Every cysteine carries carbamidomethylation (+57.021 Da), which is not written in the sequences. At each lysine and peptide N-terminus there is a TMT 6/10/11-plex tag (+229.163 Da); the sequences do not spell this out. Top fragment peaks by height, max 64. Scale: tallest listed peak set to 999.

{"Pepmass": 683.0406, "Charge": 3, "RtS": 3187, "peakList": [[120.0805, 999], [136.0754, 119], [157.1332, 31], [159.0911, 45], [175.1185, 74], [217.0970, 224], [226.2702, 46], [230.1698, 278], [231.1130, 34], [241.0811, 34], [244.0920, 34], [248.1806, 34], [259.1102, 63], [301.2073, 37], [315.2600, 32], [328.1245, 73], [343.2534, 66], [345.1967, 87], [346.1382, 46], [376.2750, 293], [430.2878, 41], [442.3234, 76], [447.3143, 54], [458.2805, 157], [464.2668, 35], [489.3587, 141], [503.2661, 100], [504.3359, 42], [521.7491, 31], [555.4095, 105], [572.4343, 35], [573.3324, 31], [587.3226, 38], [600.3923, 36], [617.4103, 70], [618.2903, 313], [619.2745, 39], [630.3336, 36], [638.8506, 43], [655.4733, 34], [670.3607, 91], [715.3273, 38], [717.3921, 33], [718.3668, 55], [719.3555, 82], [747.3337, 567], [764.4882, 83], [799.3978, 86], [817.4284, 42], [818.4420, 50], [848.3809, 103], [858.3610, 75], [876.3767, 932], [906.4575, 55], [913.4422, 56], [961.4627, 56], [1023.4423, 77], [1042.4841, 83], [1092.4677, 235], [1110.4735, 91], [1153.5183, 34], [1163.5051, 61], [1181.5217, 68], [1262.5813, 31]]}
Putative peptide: DIPN[Deamidated]ENELQFQIK
Conf.: 95%
Alternatives: none close
PTMs: deamidation on N4; Chemical formula: C86[13C]8H149N19[15N]2O29; Calculated monoisotopic mass: 2046.1039 Da; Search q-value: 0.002; Protein match: AP-2 complex subunit beta (AP2B1, P63010); Residues: 843-855; Taxon: Homo sapiens; Precursor neutral mass: 2046.100 Da
Fragment ions: 120.0805 = Imm-F, 230.1698 = whole tag, 345.1967 = b1, 376.2750 = y1, 430.2878 = a2, 458.2805 = b2, 489.3587 = y2, 600.3923 = y3-NH3, 617.4103 = y3, 670.3607 = b4, 764.4882 = y4, 799.3978 = b5, 913.4422 = b6, 1042.4841 = b7

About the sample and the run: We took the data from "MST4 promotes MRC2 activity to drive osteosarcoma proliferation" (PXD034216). The material is from Homo sapiens. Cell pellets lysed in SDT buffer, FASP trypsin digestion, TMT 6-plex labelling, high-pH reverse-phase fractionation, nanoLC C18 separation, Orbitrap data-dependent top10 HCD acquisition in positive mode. Enzyme: trypsin. Mass spectrometer Orbitrap Fusion, fragmentation HCD.